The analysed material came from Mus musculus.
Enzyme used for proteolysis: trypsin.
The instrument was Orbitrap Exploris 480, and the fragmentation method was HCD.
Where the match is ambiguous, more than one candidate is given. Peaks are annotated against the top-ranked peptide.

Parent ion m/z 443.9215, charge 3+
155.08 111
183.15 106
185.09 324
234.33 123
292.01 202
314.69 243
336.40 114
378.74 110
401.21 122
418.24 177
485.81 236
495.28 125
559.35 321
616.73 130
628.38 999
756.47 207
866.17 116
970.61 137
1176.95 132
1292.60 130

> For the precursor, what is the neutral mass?
Mass (neutral) 1328.743 Da, computed as (m/z − 1.00728) × 3.

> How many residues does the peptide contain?
11 residues.

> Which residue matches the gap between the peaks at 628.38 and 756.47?
The difference is 128.09, which corresponds to lysine (K), residue mass 128.09.

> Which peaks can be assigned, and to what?
ion	m/z
y5	628.38
a2	185.09
y9 2+	559.35
y5 2+	314.69
y8 2+	485.81
y6	756.47
y3	418.24
y8	970.61
y3-NH3	401.21
y6 2+	378.74

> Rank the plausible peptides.
DPFTIKPLDRK, probability 0.99